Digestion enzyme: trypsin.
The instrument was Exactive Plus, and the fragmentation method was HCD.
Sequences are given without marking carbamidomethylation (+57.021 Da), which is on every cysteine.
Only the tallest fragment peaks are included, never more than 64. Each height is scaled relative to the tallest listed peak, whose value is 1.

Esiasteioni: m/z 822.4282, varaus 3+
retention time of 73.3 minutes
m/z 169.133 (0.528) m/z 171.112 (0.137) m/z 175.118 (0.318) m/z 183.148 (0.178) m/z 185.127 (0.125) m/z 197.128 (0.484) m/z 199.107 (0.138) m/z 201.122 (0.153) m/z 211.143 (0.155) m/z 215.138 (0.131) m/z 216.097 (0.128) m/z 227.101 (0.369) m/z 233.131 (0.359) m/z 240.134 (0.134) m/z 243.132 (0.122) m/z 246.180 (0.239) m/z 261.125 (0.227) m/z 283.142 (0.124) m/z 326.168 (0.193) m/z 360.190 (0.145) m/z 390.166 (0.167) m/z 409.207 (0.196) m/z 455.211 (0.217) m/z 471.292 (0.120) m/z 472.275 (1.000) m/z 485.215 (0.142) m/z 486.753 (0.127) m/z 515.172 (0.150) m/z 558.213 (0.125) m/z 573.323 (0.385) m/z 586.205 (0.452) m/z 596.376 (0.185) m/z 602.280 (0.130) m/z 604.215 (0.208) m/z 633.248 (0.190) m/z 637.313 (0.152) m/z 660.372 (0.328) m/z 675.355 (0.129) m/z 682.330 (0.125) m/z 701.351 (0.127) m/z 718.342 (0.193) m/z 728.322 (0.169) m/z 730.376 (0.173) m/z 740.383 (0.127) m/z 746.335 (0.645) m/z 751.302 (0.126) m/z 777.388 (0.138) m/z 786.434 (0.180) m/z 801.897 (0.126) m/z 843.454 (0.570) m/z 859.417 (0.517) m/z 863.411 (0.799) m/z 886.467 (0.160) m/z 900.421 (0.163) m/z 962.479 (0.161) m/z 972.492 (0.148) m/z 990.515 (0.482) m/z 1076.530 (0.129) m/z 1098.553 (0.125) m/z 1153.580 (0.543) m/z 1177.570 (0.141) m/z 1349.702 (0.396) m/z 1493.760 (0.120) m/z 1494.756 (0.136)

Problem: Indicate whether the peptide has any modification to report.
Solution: Yes; oxidation on M1.

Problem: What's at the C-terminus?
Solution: K, lysine.

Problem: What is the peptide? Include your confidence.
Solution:
1) M[+15.9949]IEADGIIIGSPVYFGNVTPEVK (99%)

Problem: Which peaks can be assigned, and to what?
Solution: int(GI) (171.112), b2-CH4SO+ (197.128), int(TP) (199.107), int(VT) (201.122), int(IE-CO) (215.138), int(PE) (227.101), a2+ (233.131), int(IE) (243.132), y2+ (246.180), b2+ (261.125), b3-CH4SO+ (326.168), int(PVY) (360.190), b3+ (390.166), y4+ (472.275), y9-H2O++ (486.753), b5-H2O+ (558.213), y5+ (573.323), b6+ (633.248), y12++ (675.355), a7+ (718.342), b7-H2O+ (728.322), b7+ (746.335), y7+ (786.434), y8+ (843.454), b8+ (859.417), b9+ (972.492), y9+ (990.515), b11-H2O+ (1098.553), y10+ (1153.580), y12+ (1349.702), y14+ (1493.760), y14+ iso1 (1494.756)

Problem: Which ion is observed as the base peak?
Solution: mz=472.275; ion=y4+; description=the last 4 residues (PEVK), charge 1+

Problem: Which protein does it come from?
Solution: NADPH-dependent FMN reductase (Moth_1770, Q2RHL8), residues 75 to 97.

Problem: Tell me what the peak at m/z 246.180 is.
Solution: m/z 246.180 is due to y2+, that is, the last 2 residues (VK), charge 1+.